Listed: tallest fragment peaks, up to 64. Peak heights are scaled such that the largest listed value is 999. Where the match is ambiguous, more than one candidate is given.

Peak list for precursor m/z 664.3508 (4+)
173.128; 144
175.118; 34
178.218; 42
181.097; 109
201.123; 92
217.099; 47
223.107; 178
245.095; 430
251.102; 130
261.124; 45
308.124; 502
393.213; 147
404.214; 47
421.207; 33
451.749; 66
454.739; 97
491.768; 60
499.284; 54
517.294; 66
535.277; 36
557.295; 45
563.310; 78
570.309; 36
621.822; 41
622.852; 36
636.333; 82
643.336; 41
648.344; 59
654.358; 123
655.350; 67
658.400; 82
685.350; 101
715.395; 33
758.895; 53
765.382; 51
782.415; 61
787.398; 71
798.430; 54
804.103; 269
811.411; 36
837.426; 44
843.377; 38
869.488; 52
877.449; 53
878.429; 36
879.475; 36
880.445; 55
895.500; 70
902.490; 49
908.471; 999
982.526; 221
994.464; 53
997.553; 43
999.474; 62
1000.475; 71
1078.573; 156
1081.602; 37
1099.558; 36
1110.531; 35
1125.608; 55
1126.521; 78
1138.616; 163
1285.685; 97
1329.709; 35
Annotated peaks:
| m/z | ion |
|---|---|
| 404.214 | y3 |
| 517.294 | y4 |
| 654.358 | y5 |
| 782.415 | y6 |
| 895.500 | y7 |
| 982.526 | y8 |
| 491.768 | y8^2 |
| 1081.602 | y9 |
| 1138.616 | y10 |
| 1285.685 | y11 |
| 804.103 | y21^3 |
| 245.095 | b2 |
| 902.490 | b8 |
| 451.749 | b8^2 |
| 557.295 | b10^2 |
| 685.350 | b12^2 |
| 758.895 | b13^2 |
| 787.398 | b14^2 |
| 880.445 | b16^2 |
| 499.284 | y4-H2O |
| 765.382 | y6-NH3 |
| 181.097 | b2-CH4SO |
| 217.099 | a2 |
| 658.400 | int. PPRPPL |
Plausible peptides:
1. PM(ox)PPRPPLPNQQFGVSLQHLQEK 95%
PTMs: oxidation on M2; Error: -2.2 ppm; Share of listed intensity explained: 38%; Cleavages seen: 12 of 22; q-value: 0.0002; Source protein: Rho GTPase-activating protein 1 (ARHGAP1, Q07960); Protein positions: 230-252; Taxon: Homo sapiens; Order not fixed by the main ion series: P1-M2, P3-L8, P9-N10, Q21-K23

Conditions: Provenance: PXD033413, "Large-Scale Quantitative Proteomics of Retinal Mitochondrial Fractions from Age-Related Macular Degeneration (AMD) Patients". Sampled organism(s): Homo sapiens. Experimental condition: material: retinal pigment epithelium, organelle-enriched fraction; clinical group: early AMD (Minnesota Grading System stage 2). Digested with trypsin. MS instrument: Orbitrap Fusion Lumos.